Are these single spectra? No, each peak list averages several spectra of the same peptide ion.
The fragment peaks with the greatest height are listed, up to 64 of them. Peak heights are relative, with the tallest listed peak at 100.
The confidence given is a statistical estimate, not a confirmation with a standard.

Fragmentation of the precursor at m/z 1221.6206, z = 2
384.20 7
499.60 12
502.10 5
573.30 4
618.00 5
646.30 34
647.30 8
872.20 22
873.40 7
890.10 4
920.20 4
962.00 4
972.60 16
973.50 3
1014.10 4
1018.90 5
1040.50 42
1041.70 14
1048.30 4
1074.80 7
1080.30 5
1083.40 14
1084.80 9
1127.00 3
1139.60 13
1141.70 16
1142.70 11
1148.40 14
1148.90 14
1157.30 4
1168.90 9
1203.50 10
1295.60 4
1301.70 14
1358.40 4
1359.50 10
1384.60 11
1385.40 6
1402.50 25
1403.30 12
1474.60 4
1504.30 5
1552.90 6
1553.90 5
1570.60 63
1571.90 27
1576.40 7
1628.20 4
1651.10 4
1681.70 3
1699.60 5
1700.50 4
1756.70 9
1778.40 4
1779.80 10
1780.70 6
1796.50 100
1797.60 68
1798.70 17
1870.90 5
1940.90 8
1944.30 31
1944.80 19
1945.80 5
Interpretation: FHVDFPEPNFATPEQLALLEK
Certainty: secure
Calculated mass: 2441.2267 Da
From protein: Mitochondrial protein import protein mas5 (mas5, O74752)
Position in protein: 325-345
Residues the ladder does not order: F1-V3, P6-E7, P8-N9, F10-A11, P13-Q15, L18-K21
Peak labels:
384.20 7 b3
499.60 12 n/a
502.10 5 y4
573.30 4 y5
618.00 5 n/a
646.30 34 b5
647.30 8 b5 M+1
872.20 22 b7
873.40 7 n/a
890.10 4 n/a
920.20 4 n/a
962.00 4 n/a
972.60 16 y17++
973.50 3 n/a
1014.10 4 n/a
1018.90 5 n/a
1040.50 42 y9
1041.70 14 y9 M+1
1048.30 4 n/a
1074.80 7 n/a
1080.30 5 n/a
1083.40 14 b9
1084.80 9 n/a
1127.00 3 n/a
1139.60 13 n/a
1141.70 16 y10
1142.70 11 y10 M+1
1148.40 14 y20++ or b20++
1148.90 14 n/a
1157.30 4 n/a
1168.90 9 n/a
1203.50 10 n/a
1295.60 4 n/a
1301.70 14 b11
1358.40 4 n/a
1359.50 10 y12
1384.60 11 b12-H2O
1385.40 6 n/a
1402.50 25 b12
1403.30 12 b12 M+1
1474.60 4 n/a
1504.30 5 n/a
1552.90 6 y14-H2O
1553.90 5 y14-H2O M+1
1570.60 63 y14
1571.90 27 n/a
1576.40 7 n/a
1628.20 4 n/a
1651.10 4 n/a
1681.70 3 y15-H2O
1699.60 5 n/a
1700.50 4 n/a
1756.70 9 b15
1778.40 4 n/a
1779.80 10 y16-NH3
1780.70 6 y16-NH3 M+1
1796.50 100 y16
1797.60 68 y16 M+1
1798.70 17 n/a
1870.90 5 n/a
1940.90 8 b17
1944.30 31 y17
1944.80 19 n/a
1945.80 5 n/a

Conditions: organism=Schizosaccharomyces pombe. Fragment ions were generated by CID. Low-resolution MS/MS; allow 0.5 m/z on fragment masses.